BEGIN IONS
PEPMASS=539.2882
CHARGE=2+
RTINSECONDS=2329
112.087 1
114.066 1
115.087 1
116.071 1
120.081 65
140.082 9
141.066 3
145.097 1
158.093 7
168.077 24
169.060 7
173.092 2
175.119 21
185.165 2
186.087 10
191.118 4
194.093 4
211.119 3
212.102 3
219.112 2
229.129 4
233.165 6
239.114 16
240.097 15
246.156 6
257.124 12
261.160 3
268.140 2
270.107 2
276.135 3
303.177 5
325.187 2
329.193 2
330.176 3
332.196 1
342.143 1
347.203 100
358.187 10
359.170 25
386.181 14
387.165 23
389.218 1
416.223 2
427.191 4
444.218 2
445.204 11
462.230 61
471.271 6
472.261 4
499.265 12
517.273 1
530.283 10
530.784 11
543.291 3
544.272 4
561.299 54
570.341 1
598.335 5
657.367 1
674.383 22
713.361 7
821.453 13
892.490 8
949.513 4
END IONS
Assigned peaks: 175.12 is y1; 246.16 is y2; 347.20 is y3; 462.23 is y4; 561.30 is y5; 674.38 is y6; 821.45 is y7; 892.49 is y8; 949.51 is y9; 186.09 is b2; 257.12 is b3; 517.27 is b5; 329.19 is y3-H2O; 330.18 is y3-NH3; 444.22 is y4-H2O; 445.20 is y4-NH3; 543.29 is y5-H2O; 544.27 is y5-NH3; 168.08 is b2-H2O; 169.06 is b2-NH3; 239.11 is b3-H2O; 240.10 is b3-NH3; 386.18 is b4-H2O; 387.17 is b4-NH3; 499.27 is b5-H2O; 598.34 is b6-H2O; 713.36 is b7-H2O; 158.09 is a2; 229.13 is a3; 530.28 is parent-H2O²⁺; 145.10 is internal TA-CO; 173.09 is internal TA; 191.12 is internal AF-CO; 219.11 is internal AF; 233.17 is internal FL-CO; 261.16 is internal FL; 276.14 is internal GAF; 332.20 is internal AFL; 389.22 is internal GAFL; 112.09 is imm R-NH3; 120.08 is imm F; 530.78 is parent-H2O²⁺ iso1
Suggested sequence: QGAFLVN(deam)TAR, confident, 99%
Theoretical neutral mass: 1076.5615 Da
Error: +0.4 ppm
Share of listed intensity explained: 86%
Bonds covered: 9 of 9
Taxon: Homo sapiens
Order not fixed by the main ion series: none

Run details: Origin (species): Homo sapiens. Proteins were digested with trypsin. Frag. method: HCD.